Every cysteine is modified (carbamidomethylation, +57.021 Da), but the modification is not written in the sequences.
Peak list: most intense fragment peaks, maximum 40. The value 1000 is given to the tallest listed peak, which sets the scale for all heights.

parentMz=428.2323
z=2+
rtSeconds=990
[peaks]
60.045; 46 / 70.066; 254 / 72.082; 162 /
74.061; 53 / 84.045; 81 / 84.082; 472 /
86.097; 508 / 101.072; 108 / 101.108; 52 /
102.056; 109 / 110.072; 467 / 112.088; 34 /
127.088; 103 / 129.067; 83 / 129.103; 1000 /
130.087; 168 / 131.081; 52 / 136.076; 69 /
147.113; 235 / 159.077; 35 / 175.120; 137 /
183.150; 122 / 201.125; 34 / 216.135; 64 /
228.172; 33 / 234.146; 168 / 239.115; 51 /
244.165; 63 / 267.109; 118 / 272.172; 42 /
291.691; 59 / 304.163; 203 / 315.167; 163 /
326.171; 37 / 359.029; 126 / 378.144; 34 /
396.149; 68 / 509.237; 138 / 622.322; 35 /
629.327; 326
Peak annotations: 147.113 y1, 234.146 y2, 267.109 b2, 396.149 b3, 509.237 b4, 622.322 b5, 129.103 y1-H2O, 130.087 y1-NH3, 216.135 y2-H2O, 378.144 b3-H2O, 239.115 a2, 60.045 S immonium, 84.045 E-H2O immonium, 84.082 K-NH3 immonium, 86.097 L/I immonium, 101.108 K immonium, 102.056 E immonium, 110.072 H immonium
Best candidate: HEELLSK, probability 98%
Calculated monoisotopic mass: 854.4498 Da
Error: +0.3 ppm
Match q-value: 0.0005
Protein match: ATP-binding cassette sub-family B member 10, mitochondrial (ABCB10, Q9NRK6)
Neutral mass: 854.450 Da
Residues whose order the peaks leave open: H1-E2

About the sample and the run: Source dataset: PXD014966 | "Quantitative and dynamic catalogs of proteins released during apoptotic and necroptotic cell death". The origin of the sample is Homo sapiens. Urea denaturation and sonication, DTT reduction, iodoacetamide alkylation, LysC/trypsin overnight digestion, C18 StageTip cleanup; label-free LC-MS/MS on Orbitrap instruments. Sample conditions: time: 1 h; method: label-free. The digestion used trypsin. Fragmentation: HCD.